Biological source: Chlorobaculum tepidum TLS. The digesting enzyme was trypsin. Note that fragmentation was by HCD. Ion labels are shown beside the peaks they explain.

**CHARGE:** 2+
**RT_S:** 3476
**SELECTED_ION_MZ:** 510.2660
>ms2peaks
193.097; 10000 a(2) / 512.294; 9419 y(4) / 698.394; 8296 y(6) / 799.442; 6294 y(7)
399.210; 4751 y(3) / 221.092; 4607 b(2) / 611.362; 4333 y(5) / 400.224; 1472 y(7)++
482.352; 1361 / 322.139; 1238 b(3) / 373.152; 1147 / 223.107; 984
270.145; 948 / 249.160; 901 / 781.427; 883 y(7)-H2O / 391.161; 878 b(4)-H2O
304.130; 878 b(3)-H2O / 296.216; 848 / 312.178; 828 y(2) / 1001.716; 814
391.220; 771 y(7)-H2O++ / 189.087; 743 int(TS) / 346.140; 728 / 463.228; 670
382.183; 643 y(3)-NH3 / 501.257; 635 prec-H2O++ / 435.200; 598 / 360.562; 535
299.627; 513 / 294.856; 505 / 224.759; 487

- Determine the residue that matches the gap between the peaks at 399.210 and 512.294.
  The gap comes to 113.084. The residue that fits is leucine or isoleucine (L/I), residue mass 113.084.

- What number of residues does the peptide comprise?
  Residue count: 9.

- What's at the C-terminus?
  It is arginine (R).

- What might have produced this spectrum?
  GYTSVISHR (0.99)

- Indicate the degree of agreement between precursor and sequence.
  theoretical_mz=510.2671; error=-2.1 ppm.

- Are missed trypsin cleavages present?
  The peptide contains none.

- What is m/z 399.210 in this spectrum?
  The ion observed at m/z 399.210 is y(3). It represents the last 3 residues (SHR), charge 1+.

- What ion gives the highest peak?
  Peak m/z 193.097 -> a(2): the first 2 residues (GY), charge 1+, minus CO.